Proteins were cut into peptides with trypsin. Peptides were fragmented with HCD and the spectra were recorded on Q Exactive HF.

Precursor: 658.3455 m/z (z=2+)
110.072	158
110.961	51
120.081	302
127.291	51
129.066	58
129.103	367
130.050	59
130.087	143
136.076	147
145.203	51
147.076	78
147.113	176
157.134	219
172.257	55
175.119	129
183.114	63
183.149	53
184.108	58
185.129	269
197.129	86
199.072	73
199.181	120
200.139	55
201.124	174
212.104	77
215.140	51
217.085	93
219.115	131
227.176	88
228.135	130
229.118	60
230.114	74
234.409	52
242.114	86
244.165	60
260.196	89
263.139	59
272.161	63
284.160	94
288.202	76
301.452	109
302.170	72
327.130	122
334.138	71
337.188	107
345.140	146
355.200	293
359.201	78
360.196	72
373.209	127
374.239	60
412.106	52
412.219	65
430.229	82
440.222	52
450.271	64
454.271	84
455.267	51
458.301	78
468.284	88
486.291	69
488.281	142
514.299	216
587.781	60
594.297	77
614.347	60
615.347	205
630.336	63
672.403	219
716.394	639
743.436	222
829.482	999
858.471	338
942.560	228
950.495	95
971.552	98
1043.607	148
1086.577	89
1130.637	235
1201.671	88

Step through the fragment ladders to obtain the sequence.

With m/z 658.3455 and charge 2+, the precursor has a neutral mass of 1314.676 Da.

y ions: C-terminus first, starting mass water plus a proton (19.018):
y1 147.113: +128.095 = K
y2 260.196: +113.083 = L/I
y3 374.239: +114.043 = N
y4 488.281: +114.042 = N
y6 672.403: +184.122 = possibly A + L/I (order not shown)
y7 743.436: +71.033 = A
y8 858.471: +115.035 = D
y9 971.552: +113.081 = L/I
y10 1086.577: +115.025 = D
Taking the last y ion from MH+ leaves 229.11 = possibly Q + T (order not shown)

b ladder, starting at 1.007 for a proton, read from the N-terminus:
b? 129.066: +128.059 = possibly Q, or A + G (order not shown)
b? 230.114: +101.048 = T
b? 345.140: +115.026 = D

Combined: <128.059>TDLDA<184.122>NNLK. These steps give only the mass of each gap. Each L may be isoleucine.

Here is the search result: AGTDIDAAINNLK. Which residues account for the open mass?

128.059 Da is AG, whose residues add up to 128.059.
184.122 Da is AI, whose residues add up to 184.121.
Calculated mass 1314.678 Da; observed 1314.676 Da.

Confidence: very high, 99%
Assignments: 129.066 is b2+, 129.103 is y1-H2O+, 130.087 is y1-NH3+, 147.113 is y1+, 212.104 is b3-H2O+, 230.114 is b3+, 260.196 is y2+, 327.130 is b4-H2O+, 345.140 is b4+, 374.239 is y3+, 488.281 is y4+, 672.403 is y6+, 743.436 is y7+, 858.471 is y8+, 971.552 is y9+, 1086.577 is y10+
Another precursor seems to contribute: IASTILTTPELR/2 at m/z 657.88, with 175.119 is y1+, 185.129 is b2+, 272.161 is b3+, 288.202 is y2+, 373.209 is b4+, 486.291 is b5+, 514.299 is y4+, 615.347 is y5+, 716.394 is y6+, 829.482 is y7+, 942.560 is y8+, 1043.607 is y9+, 1130.637 is y10+, 1201.671 is y11+